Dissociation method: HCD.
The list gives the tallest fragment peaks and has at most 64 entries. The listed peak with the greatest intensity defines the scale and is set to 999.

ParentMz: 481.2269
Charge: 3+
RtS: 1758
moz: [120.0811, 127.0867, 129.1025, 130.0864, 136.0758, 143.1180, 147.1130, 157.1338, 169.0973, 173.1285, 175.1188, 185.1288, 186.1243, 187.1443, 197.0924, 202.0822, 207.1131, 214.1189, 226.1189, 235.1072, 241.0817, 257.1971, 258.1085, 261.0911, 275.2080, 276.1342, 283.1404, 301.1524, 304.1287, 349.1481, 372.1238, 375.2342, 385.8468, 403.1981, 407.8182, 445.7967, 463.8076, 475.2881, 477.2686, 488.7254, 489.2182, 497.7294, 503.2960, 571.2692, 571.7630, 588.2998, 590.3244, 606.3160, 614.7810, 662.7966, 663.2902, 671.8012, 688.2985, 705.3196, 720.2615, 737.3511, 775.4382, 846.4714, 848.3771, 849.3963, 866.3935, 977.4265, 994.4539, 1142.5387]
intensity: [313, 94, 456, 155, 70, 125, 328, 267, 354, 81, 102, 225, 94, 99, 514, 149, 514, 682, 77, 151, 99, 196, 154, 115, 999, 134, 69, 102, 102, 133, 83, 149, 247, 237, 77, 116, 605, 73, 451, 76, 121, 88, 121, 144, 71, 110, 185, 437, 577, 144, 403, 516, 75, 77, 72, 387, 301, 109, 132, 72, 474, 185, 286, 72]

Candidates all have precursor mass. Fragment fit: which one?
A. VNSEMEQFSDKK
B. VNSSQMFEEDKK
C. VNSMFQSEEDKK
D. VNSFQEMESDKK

The answer is VNSFQEMESDKK, option D.

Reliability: near certain, 99%
Peak annotations:
120.0811	Imm-F
129.1025	y1-H2O
130.0864	y1-NH3
147.1130	y1
186.1243	a2
197.0924	b2-NH3
202.0822	int. NS
207.1131	int. SF-CO
214.1189	b2
235.1072	int. SF
257.1971	y2-H2O
258.1085	int. QE
261.0911	int. EM
275.2080	y2
276.1342	int. FQ
283.1404	b3-H2O
301.1524	b3
349.1481	int. NSF
477.2686	y4
488.7254	y8-H2O 2+
489.2182	y8-NH3 2+
497.7294	y8 2+
571.2692	y9 2+
588.2998	y5-H2O
606.3160	y5
614.7810	y10 2+
662.7966	y11-H2O 2+
663.2902	y11-NH3 2+
671.8012	y11 2+
688.2985	b6-NH3
705.3196	b6
737.3511	y6
848.3771	y7-H2O
866.3935	y7
977.4265	y8-NH3
994.4539	y8